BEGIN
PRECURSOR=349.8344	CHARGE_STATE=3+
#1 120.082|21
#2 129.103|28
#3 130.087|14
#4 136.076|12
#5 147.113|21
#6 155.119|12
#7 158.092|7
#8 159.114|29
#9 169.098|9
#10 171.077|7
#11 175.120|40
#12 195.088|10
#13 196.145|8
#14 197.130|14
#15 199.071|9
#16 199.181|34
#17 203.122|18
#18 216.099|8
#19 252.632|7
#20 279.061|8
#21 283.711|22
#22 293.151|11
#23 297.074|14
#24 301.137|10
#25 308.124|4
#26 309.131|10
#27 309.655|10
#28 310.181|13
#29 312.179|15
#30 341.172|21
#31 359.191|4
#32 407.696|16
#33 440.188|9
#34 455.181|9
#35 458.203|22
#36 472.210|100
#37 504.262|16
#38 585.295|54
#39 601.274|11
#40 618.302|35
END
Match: NESVNGHYK
Probability correct: 99%
Modifications: none
Explained intensity: 29%
Bond coverage: 5 of 8
Measured neutral mass: 1046.481 Da
Residues whose order the peaks leave open: N1-S3, G6-H7
Identified fragments:
- 618.302: y5
- 129.103: y1-H2O
- 147.113: y1
- 504.262: y4
- 130.087: y1-NH3
- 310.181: y2
- 136.076: imm(Y)
- 293.151: y2-NH3
- 601.274: y5-NH3
- 309.131: internal NGH
- 301.137: y5-NH3++
- 309.655: y5++
- 216.099: a2
- 252.632: y4++
- 359.191: y6++

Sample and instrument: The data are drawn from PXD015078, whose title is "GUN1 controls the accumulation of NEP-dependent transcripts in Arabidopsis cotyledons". This one is from Arabidopsis thaliana. Experimental condition: strain: Col-0; genotype: wild type; material: seedlings (cotyledons); treatment: lincomycin; time: 6 days after sowing; extract: soluble protein fraction. Proteolytic enzyme: trypsin. Acquisition was done on Q Exactive.